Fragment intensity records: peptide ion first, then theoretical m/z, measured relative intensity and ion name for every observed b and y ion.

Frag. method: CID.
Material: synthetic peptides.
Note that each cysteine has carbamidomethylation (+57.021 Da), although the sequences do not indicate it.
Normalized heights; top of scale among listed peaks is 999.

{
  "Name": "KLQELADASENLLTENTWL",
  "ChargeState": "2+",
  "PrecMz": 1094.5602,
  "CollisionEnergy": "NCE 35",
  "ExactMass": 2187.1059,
  "ms2": {"318.181": [44, "y2+"], "370.245": [24, "b3+"], "419.229": [31, "y3+"], "499.287": [58, "b4+"], "533.272": [91, "y4+"], "543.277": [3, "b10++"], "600.299": [2, "b11++"], "612.372": [152, "b5+"], "656.841": [21, "b12++"], "662.314": [81, "y5+"], "683.409": [287, "b6+"], "713.383": [11, "b13++"], "763.362": [240, "y6+"], "798.436": [410, "b7+"], "828.428": [51, "b15++"], "869.473": [619, "b8+"], "876.446": [317, "y7+"], "885.449": [76, "b16++"], "935.973": [852, "b17++"], "956.505": [423, "b9+"], "989.530": [182, "y8+"], "1029.013": [798, "b18++"], "1085.547": [213, "b10+"], "1103.573": [20, "y9+"], "1199.590": [238, "b11+"], "1232.616": [120, "y10+"], "1312.674": [611, "b12+"], "1319.648": [308, "y11+"], "1390.685": [125, "y12+"], "1425.758": [999, "b13+"], "1505.712": [115, "y13+"], "1526.806": [315, "b14+"], "1576.749": [94, "y14+"], "1655.849": [383, "b15+"], "1689.833": [33, "y15+"], "1769.892": [116, "b16+"], "1818.876": [27, "y16+"], "1870.939": [100, "b17+"], "1946.934": [19, "y17+"]}
}

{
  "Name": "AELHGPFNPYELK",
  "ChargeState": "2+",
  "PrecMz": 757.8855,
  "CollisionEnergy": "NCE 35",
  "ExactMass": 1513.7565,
  "ms2": {"260.197": [94, "y2+"], "303.156": [2, "b6++"], "314.171": [10, "b3+"], "382.203": [4, "y6++"], "389.239": [27, "y3+"], "451.230": [211, "b4+"], "482.238": [14, "b9++"], "504.263": [17, "y8++"], "508.251": [185, "b5+"], "532.774": [10, "y9++"], "552.303": [22, "y4+"], "563.769": [10, "b10++"], "601.304": [685, "y10++"], "605.304": [13, "b6+"], "628.291": [91, "b11++"], "649.356": [217, "y5+"], "657.846": [500, "y11++"], "684.833": [14, "b12++"], "722.367": [18, "y12++"], "752.373": [13, "b7+"], "763.398": [14, "y6+"], "866.416": [183, "b8+"], "910.467": [16, "y7+"], "963.468": [11, "b9+"], "1007.520": [505, "y8+"], "1064.541": [999, "y9+"], "1126.532": [53, "b10+"], "1201.600": [69, "y10+"], "1255.574": [216, "b11+"], "1314.684": [7, "y11+"], "1368.658": [98, "b12+"]}
}

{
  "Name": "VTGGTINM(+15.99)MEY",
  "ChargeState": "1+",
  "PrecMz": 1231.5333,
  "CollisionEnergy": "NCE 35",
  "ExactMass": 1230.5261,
  "ms2": {"416.214": [2, "b5+"], "442.164": [32, "y3+"], "529.298": [41, "b6+"], "589.200": [94, "y4+"], "643.341": [147, "b7+"], "703.243": [648, "y5+"], "790.376": [220, "b8+"], "816.327": [137, "y6+"], "917.374": [103, "y7+"], "921.417": [304, "b9+"], "974.396": [115, "y8+"], "1031.417": [893, "y9+"], "1050.459": [999, "b10+"], "1132.465": [193, "y10+"]}
}

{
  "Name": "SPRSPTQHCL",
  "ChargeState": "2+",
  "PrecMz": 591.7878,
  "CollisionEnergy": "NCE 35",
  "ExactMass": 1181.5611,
  "ms2": {"185.092": [1, "b2+"], "292.133": [233, "y2+"], "341.193": [48, "b3+"], "378.179": [2, "y6++"], "421.695": [14, "y7++"], "428.225": [47, "b4+"], "429.191": [281, "y3+"], "446.225": [417, "b8++"], "499.745": [53, "y8++"], "525.278": [10, "b5+"], "526.241": [999, "b9++"], "548.272": [38, "y9++"], "557.250": [20, "y4+"], "626.326": [65, "b6+"], "658.298": [14, "y5+"], "754.384": [449, "b7+"], "755.350": [174, "y6+"], "842.383": [94, "y7+"], "891.443": [442, "b8+"], "998.484": [6, "y8+"], "1051.474": [2, "b9+"]}
}